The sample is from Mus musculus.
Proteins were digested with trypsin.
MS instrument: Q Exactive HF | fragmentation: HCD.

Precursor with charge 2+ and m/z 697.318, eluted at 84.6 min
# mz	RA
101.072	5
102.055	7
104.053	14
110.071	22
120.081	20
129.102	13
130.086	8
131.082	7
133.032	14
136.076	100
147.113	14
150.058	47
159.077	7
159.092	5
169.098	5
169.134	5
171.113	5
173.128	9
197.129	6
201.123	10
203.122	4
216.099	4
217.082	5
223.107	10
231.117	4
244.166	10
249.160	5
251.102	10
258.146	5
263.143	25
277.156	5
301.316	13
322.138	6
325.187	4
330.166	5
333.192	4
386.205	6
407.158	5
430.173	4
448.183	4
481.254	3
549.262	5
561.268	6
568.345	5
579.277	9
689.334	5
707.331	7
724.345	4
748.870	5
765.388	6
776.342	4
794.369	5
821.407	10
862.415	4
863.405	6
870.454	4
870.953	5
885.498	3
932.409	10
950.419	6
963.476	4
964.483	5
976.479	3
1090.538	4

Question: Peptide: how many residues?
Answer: 13 residues.

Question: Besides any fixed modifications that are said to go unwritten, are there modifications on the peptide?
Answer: No, none to report.

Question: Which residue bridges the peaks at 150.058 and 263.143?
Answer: Here the gap is 113.085, a match for leucine or isoleucine (L/I) with its residue mass of 113.084.

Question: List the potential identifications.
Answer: SAYSGLQSSSYLM, very strong, 99%

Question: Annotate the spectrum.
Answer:
m/z 150.058: y1
m/z 263.143: y2
m/z 159.077: b2
m/z 322.138: b3
m/z 579.277: b6
m/z 707.331: b7
m/z 794.369: b8
m/z 448.183: b5-H2O
m/z 561.268: b6-H2O
m/z 950.419: b10-H2O
m/z 131.082: a2
m/z 171.113: int. GL
m/z 216.099: int. QS
m/z 223.107: int. YS-CO
m/z 249.160: int. YL-CO
m/z 251.102: int. YS
m/z 258.146: int. SGL
m/z 277.156: int. YL
m/z 386.205: int. SGLQ
m/z 101.072: immonium Q
m/z 104.053: immonium M
m/z 136.076: immonium Y